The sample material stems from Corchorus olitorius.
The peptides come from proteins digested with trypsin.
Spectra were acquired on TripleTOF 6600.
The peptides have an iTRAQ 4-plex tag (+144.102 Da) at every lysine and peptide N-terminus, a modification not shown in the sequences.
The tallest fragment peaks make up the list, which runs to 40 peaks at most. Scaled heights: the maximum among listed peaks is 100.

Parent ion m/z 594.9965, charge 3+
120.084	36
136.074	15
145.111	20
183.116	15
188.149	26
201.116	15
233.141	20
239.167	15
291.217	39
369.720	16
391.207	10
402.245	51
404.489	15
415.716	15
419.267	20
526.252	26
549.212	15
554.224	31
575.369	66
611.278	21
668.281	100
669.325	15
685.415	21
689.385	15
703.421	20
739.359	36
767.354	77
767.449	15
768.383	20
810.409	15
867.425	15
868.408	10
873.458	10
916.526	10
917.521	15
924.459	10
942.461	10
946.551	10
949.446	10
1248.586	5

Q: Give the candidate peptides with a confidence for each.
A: DMYGGVVTLQGVQK, near certain, 99%

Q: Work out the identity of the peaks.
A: 136.074 = Y immonium, 145.111 = cleaved tag, 291.217 = y1, 402.245 = y2-NH3, 419.267 = y2, 526.252 = a3, 554.224 = b3, 575.369 = y4, 611.278 = b4, 668.281 = b5, 703.421 = y5, 739.359 = a6, 767.354 = b6, 917.521 = y7, 949.446 = b8-H2O, 1248.586 = b11-NH3